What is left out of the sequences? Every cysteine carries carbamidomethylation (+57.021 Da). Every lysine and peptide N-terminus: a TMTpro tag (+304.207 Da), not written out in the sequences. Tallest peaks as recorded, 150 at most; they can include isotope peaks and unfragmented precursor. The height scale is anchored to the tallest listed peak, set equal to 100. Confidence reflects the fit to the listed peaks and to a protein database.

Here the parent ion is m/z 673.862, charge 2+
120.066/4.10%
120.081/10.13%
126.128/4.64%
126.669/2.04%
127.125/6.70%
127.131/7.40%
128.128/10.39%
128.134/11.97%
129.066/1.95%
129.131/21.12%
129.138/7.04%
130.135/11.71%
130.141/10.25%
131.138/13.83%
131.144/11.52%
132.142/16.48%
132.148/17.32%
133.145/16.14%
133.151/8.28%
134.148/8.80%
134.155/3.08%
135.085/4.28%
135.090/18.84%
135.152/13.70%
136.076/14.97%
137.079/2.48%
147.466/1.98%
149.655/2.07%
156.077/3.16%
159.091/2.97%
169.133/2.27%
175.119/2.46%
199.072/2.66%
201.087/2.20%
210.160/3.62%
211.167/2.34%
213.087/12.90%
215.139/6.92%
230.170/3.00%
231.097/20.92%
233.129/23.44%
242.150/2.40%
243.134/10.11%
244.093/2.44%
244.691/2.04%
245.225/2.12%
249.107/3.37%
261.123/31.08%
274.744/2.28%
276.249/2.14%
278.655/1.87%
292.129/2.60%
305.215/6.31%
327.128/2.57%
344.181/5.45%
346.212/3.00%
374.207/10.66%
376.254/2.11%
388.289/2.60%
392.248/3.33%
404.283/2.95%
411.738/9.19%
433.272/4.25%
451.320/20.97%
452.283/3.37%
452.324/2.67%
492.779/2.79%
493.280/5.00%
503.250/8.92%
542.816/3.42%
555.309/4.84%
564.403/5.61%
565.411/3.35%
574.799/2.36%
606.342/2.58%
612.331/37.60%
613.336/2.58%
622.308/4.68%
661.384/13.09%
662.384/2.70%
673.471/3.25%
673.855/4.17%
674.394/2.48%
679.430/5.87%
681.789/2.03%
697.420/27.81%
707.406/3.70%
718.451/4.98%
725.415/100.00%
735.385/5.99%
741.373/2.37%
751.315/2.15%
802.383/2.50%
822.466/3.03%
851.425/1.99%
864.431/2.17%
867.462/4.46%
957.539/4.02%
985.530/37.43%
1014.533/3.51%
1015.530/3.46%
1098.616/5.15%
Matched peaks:
y1	120.07
tag reporter	126.13
tag reporter	127.13
tag reporter	127.13
tag reporter	128.13
tag reporter	128.13
tag reporter	129.13
tag reporter	129.14
tag reporter	130.14
tag reporter	130.14
tag reporter	131.14
tag reporter	131.14
tag reporter	132.14
tag reporter	132.15
tag reporter	133.15
tag reporter	133.15
tag reporter	134.15
tag reporter	134.16
tag reporter	135.15
immonium Y	136.08
immonium Y isotope	137.08
int IE-CO	215.14
y2-H2O	231.10
int PY-CO	233.13
int IE	243.13
y2	249.11
int PY	261.12
whole tag	305.22
y3-H2O	344.18
int IPY	374.21
b1	392.25
int PYIE	503.25
b2	555.31
b3	612.33
b3 isotope	613.34
y5	622.31
a4	697.42
b4-H2O	707.41
b4	725.42
y6	735.39
b5	822.47
a6	957.54
b6	985.53
b7	1098.62
Ranking:
1. SYGIPYIET, 0.99
Modifications: only the fixed ones; Monoisotopic mass: 1345.7090 Da; Explained intensity: 71%; Cleavages seen: 8 of 8; Organism: Mus musculus; Observed mass: 1345.709 Da; Residues whose order the peaks leave open: none

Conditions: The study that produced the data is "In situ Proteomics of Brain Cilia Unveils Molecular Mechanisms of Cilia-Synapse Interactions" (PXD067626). This sample is of Mus musculus origin. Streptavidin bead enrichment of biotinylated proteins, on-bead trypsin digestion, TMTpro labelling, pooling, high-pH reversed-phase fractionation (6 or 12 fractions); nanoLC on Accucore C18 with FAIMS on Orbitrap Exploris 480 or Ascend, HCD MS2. Experimental condition: extract: streptavidin-enriched biotinylated proteins; fraction: fraction 4. Proteolytic enzyme: trypsin. Ions fragmented via HCD.